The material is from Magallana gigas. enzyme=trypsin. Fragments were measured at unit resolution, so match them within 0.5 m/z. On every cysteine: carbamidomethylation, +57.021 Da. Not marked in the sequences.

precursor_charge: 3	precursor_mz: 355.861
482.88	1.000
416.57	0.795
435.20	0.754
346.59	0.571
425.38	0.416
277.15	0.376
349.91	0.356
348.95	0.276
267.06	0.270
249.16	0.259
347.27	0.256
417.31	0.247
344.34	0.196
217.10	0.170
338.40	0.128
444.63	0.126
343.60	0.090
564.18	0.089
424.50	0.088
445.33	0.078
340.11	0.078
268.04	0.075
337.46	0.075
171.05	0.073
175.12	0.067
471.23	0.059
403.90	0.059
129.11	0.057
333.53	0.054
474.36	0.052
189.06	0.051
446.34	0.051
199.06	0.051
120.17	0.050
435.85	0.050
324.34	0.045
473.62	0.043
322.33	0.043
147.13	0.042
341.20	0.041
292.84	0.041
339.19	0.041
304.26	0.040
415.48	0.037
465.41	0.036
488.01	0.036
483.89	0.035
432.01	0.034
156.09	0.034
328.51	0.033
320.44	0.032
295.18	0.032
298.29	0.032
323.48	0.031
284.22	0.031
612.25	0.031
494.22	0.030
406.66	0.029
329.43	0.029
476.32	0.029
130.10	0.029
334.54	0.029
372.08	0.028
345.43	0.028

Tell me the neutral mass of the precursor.
1064.561 Da, where the mass equals 3 times (m/z − 1.00728).

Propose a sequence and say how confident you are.
TDQHLNPLK
Confidence: 99%

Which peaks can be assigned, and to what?
147.13 → y1
471.23 → y4
425.38 → y7++
482.88 → y8++
217.10 → b2
349.91 → p-H2O+++

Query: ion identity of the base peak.
You are looking at y8++ at m/z 482.88, which corresponds to the last 8 residues (DQHLNPLK), charge 2+.

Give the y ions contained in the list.
y1, y4, y7 and y8.

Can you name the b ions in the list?
b2.